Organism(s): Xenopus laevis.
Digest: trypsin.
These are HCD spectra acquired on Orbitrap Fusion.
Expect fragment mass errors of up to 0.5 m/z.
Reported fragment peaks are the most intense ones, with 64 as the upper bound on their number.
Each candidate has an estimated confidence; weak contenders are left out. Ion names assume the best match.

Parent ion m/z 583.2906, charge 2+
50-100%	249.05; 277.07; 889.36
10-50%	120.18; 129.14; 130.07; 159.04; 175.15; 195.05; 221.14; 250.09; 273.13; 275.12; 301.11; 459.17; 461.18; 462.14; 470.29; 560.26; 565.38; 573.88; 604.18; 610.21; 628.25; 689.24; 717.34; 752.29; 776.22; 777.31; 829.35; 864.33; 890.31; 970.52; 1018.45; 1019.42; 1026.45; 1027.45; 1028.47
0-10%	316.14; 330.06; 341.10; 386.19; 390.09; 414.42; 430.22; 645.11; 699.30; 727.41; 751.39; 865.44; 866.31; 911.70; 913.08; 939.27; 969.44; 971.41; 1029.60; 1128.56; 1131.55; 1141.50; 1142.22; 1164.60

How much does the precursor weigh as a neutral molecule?
The neutral mass is 1164.567 Da, from (m/z − 1.00728) × 2.

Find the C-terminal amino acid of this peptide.
That is lysine (K).

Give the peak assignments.
275.12: y2, 461.18: y4, 560.26: y5, 689.24: y6, 776.22: y7, 889.36: y8, 1018.45: y9, 277.07: b2, 390.09: b3, 1019.42: b9, 386.19: y3-H2O, 459.17: b4-H2O, 249.05: a2, 462.14: y4 13C, 890.31: y8 13C

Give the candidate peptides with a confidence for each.
1) FELSEVGEQK [high]

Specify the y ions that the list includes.
y2, y4, y5, y6, y7, y8 and y9.

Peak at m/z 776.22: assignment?
m/z 776.22 is labelled y7, which refers to the last 7 residues (SEVGEQK), charge 1+.